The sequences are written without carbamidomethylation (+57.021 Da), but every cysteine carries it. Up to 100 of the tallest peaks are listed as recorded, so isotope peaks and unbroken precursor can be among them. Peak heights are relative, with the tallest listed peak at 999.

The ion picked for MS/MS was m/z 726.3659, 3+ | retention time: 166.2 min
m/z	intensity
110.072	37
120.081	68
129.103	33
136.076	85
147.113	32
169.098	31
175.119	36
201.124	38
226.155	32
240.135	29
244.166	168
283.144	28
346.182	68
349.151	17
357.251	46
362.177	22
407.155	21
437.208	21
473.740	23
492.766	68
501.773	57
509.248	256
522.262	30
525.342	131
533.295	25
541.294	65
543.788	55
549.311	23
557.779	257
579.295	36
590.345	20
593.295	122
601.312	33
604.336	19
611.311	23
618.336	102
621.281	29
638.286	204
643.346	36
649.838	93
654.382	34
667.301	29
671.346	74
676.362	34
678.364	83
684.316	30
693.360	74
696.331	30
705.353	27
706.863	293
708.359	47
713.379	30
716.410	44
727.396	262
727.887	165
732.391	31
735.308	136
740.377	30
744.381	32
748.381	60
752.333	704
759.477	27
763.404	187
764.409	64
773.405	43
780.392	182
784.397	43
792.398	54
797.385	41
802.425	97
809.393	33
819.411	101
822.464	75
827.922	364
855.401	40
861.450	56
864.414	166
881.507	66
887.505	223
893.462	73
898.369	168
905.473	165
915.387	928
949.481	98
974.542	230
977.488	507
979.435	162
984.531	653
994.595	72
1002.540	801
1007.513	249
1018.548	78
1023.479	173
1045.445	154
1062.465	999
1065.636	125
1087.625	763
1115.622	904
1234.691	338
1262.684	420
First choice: YGQLRPSISIFYNEYGNR
Estimated confidence: 0.99
PTMs: none | Chemical formula: C99H145N27O29 | Mass error: +2.6 ppm | Share of listed intensity explained: 53% | Precursor neutral mass: 2176.076 Da | Order taken from the database: G2-Q3, L4-R5, P6-S7, I8-S9, G16-N17
Fragment assignments:
- 120.081: imm. F
- 136.076: imm. Y
- 175.119: y1
- 201.124: int. SI
- 346.182: y3
- 349.151: b3
- 407.155: int. YNE
- 492.766: b9-H2O(2+)
- 501.773: b9(2+)
- 509.248: y4
- 549.311: b10-H2O(2+)
- 590.345: a5
- 601.312: b5-NH3
- 618.336: b5
- 638.286: y5
- 713.379: b12(2+)
- 735.308: y6-NH3
- 752.333: y6
- 802.425: b7
- 898.369: y7-NH3
- 974.542: a9
- 984.531: b9-H2O
- 1002.540: b9
- 1007.513: y17(2+)
- 1045.445: y8-NH3
- 1062.465: y8
- 1087.625: a10
- 1115.622: b10
- 1234.691: a11
- 1262.684: b11

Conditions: Organisms in this study: Homo sapiens and Toxoplasma gondii RH. The sample: strain: RH AP2XII-1 mAID / AP2XI-2 mAID; material: infected human foreskin fibroblast cells; genotype: AP2XII-1 and AP2XI-2 conditional double knockdown (auxin-inducible degron); treatment: indole-3-acetic acid (AP2 depletion); time: 48 h; medium: DMEM with 10% fetal bovine serum. The digestion used trypsin. The mass spectrometer was Q Exactive HF.